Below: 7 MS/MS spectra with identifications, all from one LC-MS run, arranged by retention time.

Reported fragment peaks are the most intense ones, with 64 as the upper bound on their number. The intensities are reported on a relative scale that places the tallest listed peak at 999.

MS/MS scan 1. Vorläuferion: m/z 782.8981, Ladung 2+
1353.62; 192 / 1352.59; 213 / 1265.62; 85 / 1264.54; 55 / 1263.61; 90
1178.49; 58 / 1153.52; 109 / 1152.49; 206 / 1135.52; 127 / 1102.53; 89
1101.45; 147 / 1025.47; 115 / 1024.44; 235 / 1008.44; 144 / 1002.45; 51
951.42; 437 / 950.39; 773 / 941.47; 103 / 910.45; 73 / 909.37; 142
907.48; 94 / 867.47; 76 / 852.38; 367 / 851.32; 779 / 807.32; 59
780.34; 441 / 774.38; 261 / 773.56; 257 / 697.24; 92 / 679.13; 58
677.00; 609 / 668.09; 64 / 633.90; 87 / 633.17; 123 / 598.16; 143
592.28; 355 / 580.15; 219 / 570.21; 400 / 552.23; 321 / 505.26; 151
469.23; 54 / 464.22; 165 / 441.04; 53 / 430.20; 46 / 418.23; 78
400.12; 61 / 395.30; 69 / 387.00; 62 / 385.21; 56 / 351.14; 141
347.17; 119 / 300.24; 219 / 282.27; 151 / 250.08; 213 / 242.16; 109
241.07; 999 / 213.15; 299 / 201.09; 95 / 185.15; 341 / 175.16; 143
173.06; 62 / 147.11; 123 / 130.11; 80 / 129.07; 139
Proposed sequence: VLSLQDKSDDLTCK
Conf.: 90%
Other possibilities: none in contention
Identified fragments: 677.00 is y12++; 185.15 is a2+; 213.15 is b2+; 1024.44 is y9+; 300.24 is b3+; 1352.59 is y12+; 250.08 is y2+; 1152.49 is y10+; 1353.62 is y12+ isotope; 464.22 is y4+; 282.27 is b3-H2O+; 1101.45 is b10+; 909.37 is y8+; 351.14 is y3+; 129.07 is y1-H2O+; 1135.52 is y10-NH3+; 147.11 is y1+; 1025.47 is y9+ isotope; 1153.52 is y10+ isotope; 1102.53 is b10+ isotope; 1265.62 is y11+; 910.45 is y8+ isotope; 395.30 is b4-H2O+; 385.21 is a4+

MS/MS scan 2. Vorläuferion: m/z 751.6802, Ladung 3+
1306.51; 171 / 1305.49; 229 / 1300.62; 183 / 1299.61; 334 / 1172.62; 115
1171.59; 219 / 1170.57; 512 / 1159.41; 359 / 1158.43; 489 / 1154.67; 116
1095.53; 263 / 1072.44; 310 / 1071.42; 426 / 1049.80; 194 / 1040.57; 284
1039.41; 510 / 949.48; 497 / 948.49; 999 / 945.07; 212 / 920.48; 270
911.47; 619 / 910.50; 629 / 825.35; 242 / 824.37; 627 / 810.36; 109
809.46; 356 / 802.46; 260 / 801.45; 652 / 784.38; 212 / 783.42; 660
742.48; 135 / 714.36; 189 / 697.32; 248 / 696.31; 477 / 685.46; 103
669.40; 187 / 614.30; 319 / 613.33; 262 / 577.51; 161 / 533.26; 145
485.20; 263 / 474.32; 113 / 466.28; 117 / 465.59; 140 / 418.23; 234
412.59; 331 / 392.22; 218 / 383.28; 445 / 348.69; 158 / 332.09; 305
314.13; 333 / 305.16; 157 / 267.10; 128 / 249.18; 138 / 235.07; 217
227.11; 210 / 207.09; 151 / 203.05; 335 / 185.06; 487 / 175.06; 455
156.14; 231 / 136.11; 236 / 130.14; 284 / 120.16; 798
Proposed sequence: RALASNTSFFSGCSPIEEEAH
Conf.: 90%
Other possibilities: none in contention
Identified fragments: 948.49 is b9+; 120.16 is imm. F; 783.42 is b8-H2O+; 801.45 is b8+; 824.37 is y7+; 911.47 is y8+; 1158.43 is y11+; 1071.42 is y10+; 1159.41 is y11+ isotope; 614.30 is y5+; 1072.44 is y10+ isotope; 920.48 is a9+; 1095.53 is b10+; 485.20 is y4+; 613.33 is b6+; 802.46 is b8+ isotope; 825.35 is y7+ isotope; 156.14 is y1+; 1305.49 is y12+; 227.11 is y2+; 1049.80 is b20++; 714.36 is b7+; 1306.51 is y12+ isotope

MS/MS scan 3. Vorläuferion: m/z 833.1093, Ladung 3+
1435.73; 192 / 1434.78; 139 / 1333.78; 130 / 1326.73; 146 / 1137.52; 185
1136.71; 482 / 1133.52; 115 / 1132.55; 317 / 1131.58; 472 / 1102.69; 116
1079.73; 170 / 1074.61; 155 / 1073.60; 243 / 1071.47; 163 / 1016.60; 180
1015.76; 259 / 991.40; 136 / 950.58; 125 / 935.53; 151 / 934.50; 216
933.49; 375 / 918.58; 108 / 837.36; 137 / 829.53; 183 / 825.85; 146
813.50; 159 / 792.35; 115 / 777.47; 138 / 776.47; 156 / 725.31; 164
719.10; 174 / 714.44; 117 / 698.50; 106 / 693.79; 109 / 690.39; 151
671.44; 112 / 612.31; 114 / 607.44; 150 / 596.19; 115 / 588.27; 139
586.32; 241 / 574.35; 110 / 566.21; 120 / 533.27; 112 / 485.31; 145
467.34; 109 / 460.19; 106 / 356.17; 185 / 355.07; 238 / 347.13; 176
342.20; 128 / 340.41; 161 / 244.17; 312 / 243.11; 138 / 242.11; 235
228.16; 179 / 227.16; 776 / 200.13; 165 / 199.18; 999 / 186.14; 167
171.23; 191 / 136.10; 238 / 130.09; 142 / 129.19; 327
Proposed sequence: LIIQSSNGHITTTPTPTQFLCPK
Conf.: 90%
Other possibilities: none in contention
Identified fragments: 199.18 is a2+; 227.16 is b2+; 1131.58 is y10+; 933.49 is y8+; 129.19 is y1-H2O+; 1132.55 is y10+ isotope; 244.17 is y2+; 1015.76 is y19++; 934.50 is y8+ isotope; 347.13 is y3+; 1079.73 is y20++; 813.50 is b8+; 607.44 is y5+; 1434.78 is y13+; 1333.78 is y12+; 950.58 is b9+; 460.19 is y4+

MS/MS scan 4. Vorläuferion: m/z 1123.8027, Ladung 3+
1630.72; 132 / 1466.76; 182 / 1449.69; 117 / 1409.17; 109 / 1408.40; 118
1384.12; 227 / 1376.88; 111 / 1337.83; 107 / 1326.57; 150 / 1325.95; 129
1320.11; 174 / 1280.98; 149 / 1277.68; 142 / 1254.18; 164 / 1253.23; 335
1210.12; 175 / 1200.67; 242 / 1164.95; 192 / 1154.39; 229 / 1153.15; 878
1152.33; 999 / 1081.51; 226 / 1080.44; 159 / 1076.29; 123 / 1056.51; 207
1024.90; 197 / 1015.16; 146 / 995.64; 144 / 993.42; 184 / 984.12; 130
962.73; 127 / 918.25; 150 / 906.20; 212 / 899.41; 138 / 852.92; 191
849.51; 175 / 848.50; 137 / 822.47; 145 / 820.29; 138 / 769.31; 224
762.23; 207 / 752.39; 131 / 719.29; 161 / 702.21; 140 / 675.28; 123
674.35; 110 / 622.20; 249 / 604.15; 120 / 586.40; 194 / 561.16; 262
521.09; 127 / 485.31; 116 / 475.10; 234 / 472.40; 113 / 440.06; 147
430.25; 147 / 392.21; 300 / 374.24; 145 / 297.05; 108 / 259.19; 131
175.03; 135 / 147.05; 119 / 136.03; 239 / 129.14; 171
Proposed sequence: SGNDTEDFSNPSACSDIYGESISSHFTESTGK
Conf.: 90%
Other possibilities: none in contention
Identified fragments: 1152.33 is y22++; 392.21 is y4+; 622.20 is y6+; 136.03 is imm. Y; 475.10 is b5+; 769.31 is y7+; 1024.90 is y19++; 993.42 is y9+; 1466.76 is y14+; 129.14 is y1-H2O+; 719.29 is b7+; 1080.44 is y10+; 1326.57 is y25++; 374.24 is y4-H2O+ or b4+; 702.21 is b7-NH3+; 259.19 is b3+; 521.09 is y5+; 604.15 is b6+; 147.05 is y1+; 1408.40 is b14-NH3+

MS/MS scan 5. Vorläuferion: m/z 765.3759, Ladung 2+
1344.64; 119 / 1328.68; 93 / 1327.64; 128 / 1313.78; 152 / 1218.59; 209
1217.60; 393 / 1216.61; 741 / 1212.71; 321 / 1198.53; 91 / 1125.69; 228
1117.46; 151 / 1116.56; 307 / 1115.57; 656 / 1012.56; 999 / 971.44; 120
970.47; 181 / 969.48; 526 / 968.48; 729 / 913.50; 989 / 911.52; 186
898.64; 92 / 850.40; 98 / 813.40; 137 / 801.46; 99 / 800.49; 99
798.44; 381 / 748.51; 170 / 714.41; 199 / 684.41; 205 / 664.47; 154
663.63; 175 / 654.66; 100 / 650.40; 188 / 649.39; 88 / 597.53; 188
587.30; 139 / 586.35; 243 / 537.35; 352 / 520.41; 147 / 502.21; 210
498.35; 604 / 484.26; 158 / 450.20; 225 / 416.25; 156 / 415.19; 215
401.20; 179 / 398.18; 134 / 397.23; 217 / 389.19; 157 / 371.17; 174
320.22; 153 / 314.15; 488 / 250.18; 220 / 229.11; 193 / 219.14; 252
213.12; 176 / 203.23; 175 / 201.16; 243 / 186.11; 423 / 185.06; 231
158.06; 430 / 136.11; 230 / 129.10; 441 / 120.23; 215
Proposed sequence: NAQTFGFNLSSLCK
Conf.: 90%
Other possibilities: none in contention
Identified fragments: 1216.61 is y11+; 968.48 is y9+; 1115.57 is y10+; 969.48 is y9+ isotope; 314.15 is b3+; 129.10 is y1-H2O+; 158.06 is a2+; 186.11 is b2+; 1217.60 is y11+ isotope; 537.35 is y5+; 1116.56 is y10+ isotope; 450.20 is y4+; 250.18 is y2+; 397.23 is b4-H2O+; 415.19 is b4+; 120.23 is imm. F; 650.40 is y6+; 911.52 is y8+; 1327.64 is y12-NH3+; 1344.64 is y12+; 1328.68 is y12-NH3+ isotope

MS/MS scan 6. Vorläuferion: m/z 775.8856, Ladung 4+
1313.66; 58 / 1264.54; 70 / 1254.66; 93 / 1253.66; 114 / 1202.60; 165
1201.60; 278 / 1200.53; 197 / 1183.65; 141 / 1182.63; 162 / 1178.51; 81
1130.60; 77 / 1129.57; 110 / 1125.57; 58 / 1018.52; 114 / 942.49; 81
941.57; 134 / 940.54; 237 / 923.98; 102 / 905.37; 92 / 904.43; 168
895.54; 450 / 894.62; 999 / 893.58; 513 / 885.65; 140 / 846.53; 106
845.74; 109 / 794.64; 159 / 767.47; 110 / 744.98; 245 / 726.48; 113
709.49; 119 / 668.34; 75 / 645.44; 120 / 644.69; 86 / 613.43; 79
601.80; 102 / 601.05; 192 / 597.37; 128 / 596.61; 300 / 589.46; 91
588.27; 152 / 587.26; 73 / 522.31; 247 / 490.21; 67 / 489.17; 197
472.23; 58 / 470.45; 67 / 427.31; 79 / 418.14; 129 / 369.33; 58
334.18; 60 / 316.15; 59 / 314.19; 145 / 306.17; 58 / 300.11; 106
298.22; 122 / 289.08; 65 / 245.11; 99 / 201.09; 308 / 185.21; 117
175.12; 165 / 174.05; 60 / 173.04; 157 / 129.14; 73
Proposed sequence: [+42.0106]-MDEAVGDLKQALPCVAESPTVHVEVHQR
Conf.: 90%
Other possibilities: none in contention
Identified fragments: 894.62 is y16++; 1201.60 is y10+; 522.31 is y4-NH3+; 744.98 is y13++; 1200.53 is b11+; 489.17 is b4+; 601.05 is b11++; 904.43 is y7+; 175.12 is y1+; 1202.60 is y10+ isotope; 1182.63 is b11-H2O+; 794.64 is y14++; 588.27 is b5+; 885.65 is y16-H2O++; 418.14 is b3+; 709.49 is y12++; 1129.57 is b10+; 767.47 is y6+; 845.74 is y15++; 245.11 is b4++; 905.37 is y7+ isotope; 1130.60 is b10+ isotope; 668.34 is y5+; 490.21 is b4+ isotope; 289.08 is b2+; 1313.66 is b12+

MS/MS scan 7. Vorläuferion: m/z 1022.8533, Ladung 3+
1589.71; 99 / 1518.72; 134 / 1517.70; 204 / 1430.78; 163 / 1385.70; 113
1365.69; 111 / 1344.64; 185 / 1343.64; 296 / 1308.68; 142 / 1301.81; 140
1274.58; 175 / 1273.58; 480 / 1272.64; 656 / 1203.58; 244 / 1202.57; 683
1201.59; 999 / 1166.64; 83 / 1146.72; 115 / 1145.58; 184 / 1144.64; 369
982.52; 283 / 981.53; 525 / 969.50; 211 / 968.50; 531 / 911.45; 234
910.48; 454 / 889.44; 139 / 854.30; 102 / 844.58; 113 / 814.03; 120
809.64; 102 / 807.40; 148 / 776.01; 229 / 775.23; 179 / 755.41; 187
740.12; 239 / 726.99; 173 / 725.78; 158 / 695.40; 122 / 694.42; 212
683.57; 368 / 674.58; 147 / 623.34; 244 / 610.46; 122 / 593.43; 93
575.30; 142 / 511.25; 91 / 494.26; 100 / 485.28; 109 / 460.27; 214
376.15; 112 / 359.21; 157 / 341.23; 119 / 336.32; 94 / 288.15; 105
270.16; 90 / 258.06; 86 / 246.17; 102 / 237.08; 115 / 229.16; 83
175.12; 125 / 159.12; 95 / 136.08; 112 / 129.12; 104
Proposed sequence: VHVASVNNFPTAAGLASSAAGYACLAYTLAR
Conf.: 90%
Other possibilities: none in contention
Identified fragments: 1201.59 is y11+; 1202.57 is y11+ isotope; 1272.64 is y12+; 968.50 is b9+; 981.53 is y9+; 1273.58 is y12+ isotope; 910.48 is y8+; 1144.64 is y10+; 683.57 is b14++; 1343.64 is y13+; 982.52 is y9+ isotope; 623.34 is y5+; 740.12 is b15++; 911.45 is y8+ isotope; 460.27 is y4+; 694.42 is y6+; 969.50 is b9+ isotope; 1517.70 is y15+; 1344.64 is y13+ isotope; 1145.58 is y10+ isotope; 1430.78 is y14+; 359.21 is y3+; 807.40 is y7+; 575.30 is b6-H2O+; 1308.68 is b13+; 889.44 is b19-NH3++ or b19-H2O++; 1518.72 is y15+ isotope; 175.12 is y1+; 695.40 is y6+ isotope; 341.23 is y3-H2O+; 237.08 is b2+; 136.08 is imm. Y; 1365.69 is b14+; 246.17 is y2+; 494.26 is b5+; 336.32 is b3+; 593.43 is b6+; 229.16 is y2-NH3+; 1166.64 is b11+

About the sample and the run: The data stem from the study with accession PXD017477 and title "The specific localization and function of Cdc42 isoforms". This sample is of Homo sapiens origin. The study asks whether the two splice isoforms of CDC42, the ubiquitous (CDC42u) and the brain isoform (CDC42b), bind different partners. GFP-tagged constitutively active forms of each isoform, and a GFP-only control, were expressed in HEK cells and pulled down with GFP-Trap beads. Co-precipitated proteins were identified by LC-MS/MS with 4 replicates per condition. Sample details: strain: HEK; material: cell lysate; extract: GFP-Trap immunoprecipitation, on-bead trypsin/LysC digest; time: 2 days after transfection. Protein cleavage by trypsin. Fragment spectra were generated by HCD and measured on Orbitrap Fusion. Fragment masses are of low resolution, good to about 0.5 m/z.